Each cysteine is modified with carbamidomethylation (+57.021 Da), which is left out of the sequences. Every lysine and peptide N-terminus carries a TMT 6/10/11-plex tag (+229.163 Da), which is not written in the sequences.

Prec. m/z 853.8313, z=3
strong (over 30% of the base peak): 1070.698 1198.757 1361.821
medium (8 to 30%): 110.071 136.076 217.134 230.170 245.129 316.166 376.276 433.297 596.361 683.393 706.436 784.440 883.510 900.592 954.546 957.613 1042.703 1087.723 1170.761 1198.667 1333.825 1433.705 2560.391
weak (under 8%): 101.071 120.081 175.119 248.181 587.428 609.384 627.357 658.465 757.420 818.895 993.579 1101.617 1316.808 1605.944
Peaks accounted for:
376.28	y1 +K
433.30	y2 +G
596.36	y3 +Y
683.39	y4 +S
784.44	y5 +T
883.51	y6 +V
954.55	y7 +A
1101.62	y8 +F
1198.67	y9 +P
587.43	b1 +K
658.47	b2 +A
900.59	b4 +LE
957.61	b5 +G
1070.70	b6 +L
1198.76	b7 +Q
1361.82	b8 +Y
1605.94	b10 +PF
1042.70	a6
1170.76	a7
1333.83	a8
217.13	int(PF-CO)
245.13	int(PF)
316.17	int(PFA)
101.07	immonium Q
120.08	immonium F
136.08	immonium Y
230.17	cleaved tag
Proposed sequence: KALEGLQYPFAVTSYGK [confident, 99%]
Mass error: +0.1 ppm
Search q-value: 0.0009
Organism: Homo sapiens
Residues the ladder does not order: L3-E4

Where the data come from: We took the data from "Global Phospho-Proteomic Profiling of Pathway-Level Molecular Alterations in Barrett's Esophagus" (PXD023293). Taxon: Homo sapiens. Recorded for this sample: material: esophageal biopsy; multiplexed: Barrett's esophagus, paired adjacent normal and non-Barrett's control biopsies. Proteolytic enzyme: trypsin. Which instrument? Q Exactive HF-X. Fragment m/z values are singly charged equivalents where a charge could be assigned, and as recorded otherwise.